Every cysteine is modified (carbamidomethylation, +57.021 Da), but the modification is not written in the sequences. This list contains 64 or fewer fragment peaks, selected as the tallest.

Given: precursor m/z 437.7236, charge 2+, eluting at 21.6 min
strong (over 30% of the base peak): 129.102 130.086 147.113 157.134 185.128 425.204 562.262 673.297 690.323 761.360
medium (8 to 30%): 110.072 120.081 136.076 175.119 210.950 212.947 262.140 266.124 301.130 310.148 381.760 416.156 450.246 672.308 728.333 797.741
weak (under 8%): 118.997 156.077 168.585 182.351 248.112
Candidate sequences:
#1 LAQHYDK (0.99)
Formula: C39H59N11O12 | Theoretical neutral mass: 873.4345 Da | Precursor error: -2.1 ppm | Backbone bonds with an ion: 6 of 6 | Species: Homo sapiens | Observed mass: 873.433 Da | Order not fixed by the main ion series: none
Marked peaks: 110.07 immonium H | 129.10 y1-18 | 130.09 y1-17 | 136.08 immonium Y | 147.11 y1 | 157.13 a2 | 185.13 b2 | 262.14 y2 | 266.12 internal QH | 301.13 internal HY | 416.16 internal HYD | 425.20 y3 | 450.25 b4 | 562.26 y4 | 672.31 y5-18 | 673.30 y5-17 | 690.32 y5 | 728.33 b6 | 761.36 y6

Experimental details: The sample material stems from Homo sapiens. Fragmented using HCD.